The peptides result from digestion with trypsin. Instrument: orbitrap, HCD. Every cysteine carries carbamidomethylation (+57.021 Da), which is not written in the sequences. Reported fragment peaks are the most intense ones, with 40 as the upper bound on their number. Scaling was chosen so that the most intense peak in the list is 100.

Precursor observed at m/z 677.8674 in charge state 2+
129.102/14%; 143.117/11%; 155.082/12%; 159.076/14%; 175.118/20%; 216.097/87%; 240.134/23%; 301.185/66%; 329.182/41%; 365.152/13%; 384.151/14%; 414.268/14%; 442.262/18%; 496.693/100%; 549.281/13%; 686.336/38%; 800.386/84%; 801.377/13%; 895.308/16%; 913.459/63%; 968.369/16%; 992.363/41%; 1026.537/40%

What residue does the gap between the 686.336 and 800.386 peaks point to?
The peaks are 114.050 apart, matching asparagine (N) with residue mass 114.043.

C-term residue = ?
Arginine, written R.

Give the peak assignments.
m/z 175.118: y1 +R
m/z 549.281: y4 +CIT
m/z 686.336: y5 +H
m/z 800.386: y6 +N
m/z 913.459: y7 +L
m/z 1026.537: y8 +L
m/z 159.076: b2 +TG
m/z 216.097: b3 +G
m/z 329.182: b4 +L
m/z 442.262: b5 +L
m/z 301.185: a4
m/z 414.268: a5

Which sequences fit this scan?
TGGLLLNHCITR
Match confidence: secure, 99%
Close rivals: none

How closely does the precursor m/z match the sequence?
The calculated m/z is 677.8666, so the error is +1.1 ppm.